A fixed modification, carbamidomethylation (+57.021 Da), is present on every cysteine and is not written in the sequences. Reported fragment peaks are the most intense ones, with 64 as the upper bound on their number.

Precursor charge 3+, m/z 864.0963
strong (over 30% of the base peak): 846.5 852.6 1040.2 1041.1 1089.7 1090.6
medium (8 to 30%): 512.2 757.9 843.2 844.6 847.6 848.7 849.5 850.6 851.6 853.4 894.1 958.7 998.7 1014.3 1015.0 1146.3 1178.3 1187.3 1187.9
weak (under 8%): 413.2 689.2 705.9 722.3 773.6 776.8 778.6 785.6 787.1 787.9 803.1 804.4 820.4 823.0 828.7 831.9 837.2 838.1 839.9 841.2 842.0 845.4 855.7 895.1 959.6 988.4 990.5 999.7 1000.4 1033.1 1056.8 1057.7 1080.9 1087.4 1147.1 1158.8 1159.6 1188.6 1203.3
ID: ANNIVYESWTETHPTAIPPFFR [99%]
Modifications: none
Precursor mass error: +0.7 ppm
Backbone bonds with an ion: 8 of 21
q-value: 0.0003
Precursor neutral mass: 2589.267 Da
Residues the ladder does not order: A1-N2, S8-W9, E11-R22
Peak identities:
| m/z | ion |
|---|---|
| 413.2 | b4+ |
| 512.2 | b5+ |
| 757.9 | y13++ |
| 804.4 | b7+ |
| 894.1 | y15++ |
| 958.7 | y16++ |
| 1040.2 | y17++ |
| 1089.7 | y18++ |
| 1146.3 | y19++ |
| 1178.3 | b10+ |
| 1203.3 | y20++ |

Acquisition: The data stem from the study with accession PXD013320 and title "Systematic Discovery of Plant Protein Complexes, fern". Source species: Ceratopteris richardii. The proteins had been digested by trypsin. Instrument used: Orbitrap Fusion. MS2 resolution: low (0.5 m/z tolerance).